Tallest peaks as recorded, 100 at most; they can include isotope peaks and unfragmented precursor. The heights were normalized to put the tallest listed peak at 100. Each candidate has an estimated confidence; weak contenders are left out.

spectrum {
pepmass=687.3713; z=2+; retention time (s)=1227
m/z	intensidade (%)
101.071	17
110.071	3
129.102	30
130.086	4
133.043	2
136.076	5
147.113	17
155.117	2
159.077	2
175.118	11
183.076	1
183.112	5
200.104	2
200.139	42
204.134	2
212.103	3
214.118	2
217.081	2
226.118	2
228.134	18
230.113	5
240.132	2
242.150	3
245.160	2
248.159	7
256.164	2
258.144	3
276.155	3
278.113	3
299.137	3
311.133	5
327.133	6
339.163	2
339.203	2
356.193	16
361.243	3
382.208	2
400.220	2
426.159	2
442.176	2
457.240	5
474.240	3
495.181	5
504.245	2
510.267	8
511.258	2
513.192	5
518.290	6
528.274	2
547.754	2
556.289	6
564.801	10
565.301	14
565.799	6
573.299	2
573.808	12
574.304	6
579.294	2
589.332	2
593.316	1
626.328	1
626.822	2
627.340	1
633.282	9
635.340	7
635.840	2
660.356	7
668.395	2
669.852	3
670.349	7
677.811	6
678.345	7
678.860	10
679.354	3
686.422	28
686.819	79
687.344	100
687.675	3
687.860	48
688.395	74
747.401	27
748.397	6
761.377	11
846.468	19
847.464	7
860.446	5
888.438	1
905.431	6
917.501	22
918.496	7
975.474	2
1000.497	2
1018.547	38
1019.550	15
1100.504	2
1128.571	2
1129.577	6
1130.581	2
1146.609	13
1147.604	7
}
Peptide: NLQTAVSAANKEK
Certainty: very strong
Alternative assignments: none found
Modifications: none; Formula: C57H100N18O21; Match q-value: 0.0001; Stretches of unproven order: N1-L2, N10-K11
Identified fragments:
147.113,y1
276.155,y2
518.290,y4
589.332,y5
660.356,y6
747.401,y7
846.468,y8
917.501,y9
1018.547,y10
1146.609,y11
573.808,y11²⁺
228.134,b2
356.193,b3
457.240,b4
528.274,b5
627.340,b6
129.102,y1-H2O
130.086,y1-NH3
258.144,y2-H2O
1129.577,y11-NH3
564.801,y11-H2O²⁺
565.301,y11-NH3²⁺
339.163,b3-NH3
510.267,b5-H2O
511.258,b5-NH3
200.139,a2
678.860,parent-NH3²⁺
159.077,internal SA
212.103,internal QT-H2O
230.113,internal QT
242.150,internal LQ
400.220,internal QTAV
101.071,imm Q
565.799,y11-NH3²⁺ iso1
574.304,y11²⁺ iso1
847.464,y8 iso1
1019.550,y10 iso1
1130.581,y11-NH3 iso1
1147.604,y11 iso1

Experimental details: Proteins were proteolysed with trypsin.